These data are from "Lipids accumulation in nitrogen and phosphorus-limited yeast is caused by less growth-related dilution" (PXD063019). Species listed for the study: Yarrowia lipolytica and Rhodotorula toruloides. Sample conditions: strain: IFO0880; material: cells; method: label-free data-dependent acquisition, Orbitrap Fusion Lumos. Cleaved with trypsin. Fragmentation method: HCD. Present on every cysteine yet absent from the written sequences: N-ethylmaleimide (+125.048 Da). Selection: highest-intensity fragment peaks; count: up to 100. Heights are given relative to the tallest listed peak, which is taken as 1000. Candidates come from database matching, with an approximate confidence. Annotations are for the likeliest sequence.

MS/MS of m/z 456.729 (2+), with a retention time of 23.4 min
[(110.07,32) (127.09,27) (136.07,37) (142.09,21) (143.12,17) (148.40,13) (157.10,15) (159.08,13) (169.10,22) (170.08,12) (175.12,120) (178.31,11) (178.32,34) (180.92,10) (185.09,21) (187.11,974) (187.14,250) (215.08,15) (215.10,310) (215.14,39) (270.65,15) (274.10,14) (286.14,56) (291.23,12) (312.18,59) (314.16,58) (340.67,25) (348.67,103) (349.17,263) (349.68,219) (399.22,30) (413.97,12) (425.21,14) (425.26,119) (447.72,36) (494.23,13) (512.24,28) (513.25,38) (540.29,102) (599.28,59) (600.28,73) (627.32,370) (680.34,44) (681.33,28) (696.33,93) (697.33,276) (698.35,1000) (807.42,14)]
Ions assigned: 175.12 is y1 +R | 312.18 is y2 +H | 425.26 is y3 +L | 540.29 is y4 +D | 270.65 is y4²⁺ | 627.32 is y5 +S | 314.16 is y5²⁺ | 698.35 is y6 +A | 349.68 is y6²⁺ | 399.22 is y7²⁺ +V | 215.10 is b2 +DV | 286.14 is b3 +A | 680.34 is y6-H2O | 681.33 is y6-NH3 | 340.67 is y6-H2O²⁺ | 187.11 is a2 | 447.72 is precursor-H2O²⁺ | 159.08 is int. AS | 274.10 is int. ASD | 110.07 is H immonium
Putative peptide: DVASDLHR [firm]
PTMs: none
Elemental formula: C37H61N13O14
Monoisotopic mass: 911.4461 Da
Cleavages seen: 7 of 7
Order taken from the database: none